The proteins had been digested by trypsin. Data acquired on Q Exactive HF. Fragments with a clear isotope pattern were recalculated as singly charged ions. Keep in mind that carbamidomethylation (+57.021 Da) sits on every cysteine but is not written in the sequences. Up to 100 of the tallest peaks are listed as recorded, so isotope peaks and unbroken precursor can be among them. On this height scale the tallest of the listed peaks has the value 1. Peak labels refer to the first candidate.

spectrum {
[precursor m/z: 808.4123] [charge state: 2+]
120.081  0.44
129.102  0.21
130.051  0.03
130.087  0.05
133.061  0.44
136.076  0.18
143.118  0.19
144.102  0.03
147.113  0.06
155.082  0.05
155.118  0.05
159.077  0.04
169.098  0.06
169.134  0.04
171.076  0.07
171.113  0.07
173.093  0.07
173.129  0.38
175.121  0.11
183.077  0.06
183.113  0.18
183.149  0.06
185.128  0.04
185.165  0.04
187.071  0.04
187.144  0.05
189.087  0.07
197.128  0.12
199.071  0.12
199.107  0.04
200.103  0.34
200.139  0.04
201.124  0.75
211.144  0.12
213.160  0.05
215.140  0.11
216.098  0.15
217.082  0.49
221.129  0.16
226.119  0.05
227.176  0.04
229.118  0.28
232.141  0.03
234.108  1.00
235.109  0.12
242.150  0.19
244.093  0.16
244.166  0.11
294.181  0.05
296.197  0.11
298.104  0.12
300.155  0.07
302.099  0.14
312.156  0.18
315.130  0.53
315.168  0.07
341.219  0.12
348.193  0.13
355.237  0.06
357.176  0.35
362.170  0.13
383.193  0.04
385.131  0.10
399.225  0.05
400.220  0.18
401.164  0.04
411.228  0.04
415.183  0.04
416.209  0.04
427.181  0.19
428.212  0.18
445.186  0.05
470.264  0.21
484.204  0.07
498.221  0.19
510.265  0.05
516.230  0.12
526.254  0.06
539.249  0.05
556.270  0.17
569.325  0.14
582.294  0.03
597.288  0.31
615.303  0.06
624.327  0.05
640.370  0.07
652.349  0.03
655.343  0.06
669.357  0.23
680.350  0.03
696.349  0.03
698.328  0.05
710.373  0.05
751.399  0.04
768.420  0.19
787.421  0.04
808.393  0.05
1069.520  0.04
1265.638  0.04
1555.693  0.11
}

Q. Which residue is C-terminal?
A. Asparagine, written N.

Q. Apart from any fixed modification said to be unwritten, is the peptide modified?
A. None.

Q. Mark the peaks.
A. 133.061 -> y1, 234.108 -> y2, 200.103 -> b2, 315.130 -> b3, 428.212 -> b4, 556.270 -> b5, 669.357 -> b6, 768.420 -> b7, 1069.520 -> b10, 216.098 -> y2-H2O, 217.082 -> y2-NH3, 315.168 -> y3-H2O, 183.077 -> b2-NH3, 298.104 -> b3-NH3, 539.249 -> b5-NH3, 751.399 -> b7-NH3, 1265.638 -> b12-H2O, 400.220 -> a4, 302.099 -> internal ADD, 341.219 -> internal QLV, 355.237 -> internal IQL, 357.176 -> internal QDI, 399.225 -> internal LVAD, 401.164 -> internal VADD, 415.183 -> internal ADDL, 470.264 -> internal DIQL

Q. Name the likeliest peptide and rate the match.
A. AQDIQLVADDLTVTN
Probability correct: 99%

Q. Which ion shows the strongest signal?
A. The signal at m/z 234.108 is annotated y2: the last 2 residues (TN), charge 1+.